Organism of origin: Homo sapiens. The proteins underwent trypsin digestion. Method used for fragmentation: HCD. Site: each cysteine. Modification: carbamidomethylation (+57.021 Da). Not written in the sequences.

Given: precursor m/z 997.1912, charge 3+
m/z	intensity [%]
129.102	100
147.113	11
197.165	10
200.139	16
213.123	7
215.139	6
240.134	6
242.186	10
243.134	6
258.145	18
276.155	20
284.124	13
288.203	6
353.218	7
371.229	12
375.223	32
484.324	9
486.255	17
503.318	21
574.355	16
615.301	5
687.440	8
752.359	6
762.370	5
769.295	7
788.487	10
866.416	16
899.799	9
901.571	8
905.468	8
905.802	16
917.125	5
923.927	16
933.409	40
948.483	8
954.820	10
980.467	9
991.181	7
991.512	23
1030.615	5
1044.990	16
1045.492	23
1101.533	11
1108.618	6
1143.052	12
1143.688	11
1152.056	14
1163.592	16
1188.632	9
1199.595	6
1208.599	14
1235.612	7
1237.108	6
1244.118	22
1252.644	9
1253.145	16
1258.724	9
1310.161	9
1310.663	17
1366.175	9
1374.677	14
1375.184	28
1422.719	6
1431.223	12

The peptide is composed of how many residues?
25 residues long.

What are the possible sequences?
KLEDECSELKRDIDDLELTLAKVEK
Confidence in the match: 0.99

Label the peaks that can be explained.
y1	147.11
y2	276.16
y3	375.22
y4	503.32
y5	574.36
y6	687.44
y7	788.49
y8	901.57
y9	1030.62
y10	1143.69
y11	1258.72
y21 2+	1252.64
y22 2+	1310.16
y23 2+	1374.68
y24 2+	1431.22
b2	242.19
b3	371.23
b4	486.26
b5	615.30
b12 2+	752.36
b14 2+	866.42
b15 2+	923.93
b16 2+	980.47
b17 2+	1044.99
b18 2+	1101.53
b19 2+	1152.06
b20 2+	1208.60
b21 2+	1244.12
y1-H2O	129.10
y2-H2O	258.15
y23-NH3 2+	1366.18
y24-NH3 2+	1422.72
b3-H2O	353.22
b19-H2O 2+	1143.05
b20-H2O 2+	1199.60
b21-NH3 2+	1235.61
precursor-H2O 3+	991.18
precursor-NH3 3+	991.51
int(AK)	200.14
int(LT)	215.14
int(LE)	243.13
b17 2+ iso1	1045.49
y21 2+ iso1	1253.15
y22 2+ iso1	1310.66
y23 2+ iso1	1375.18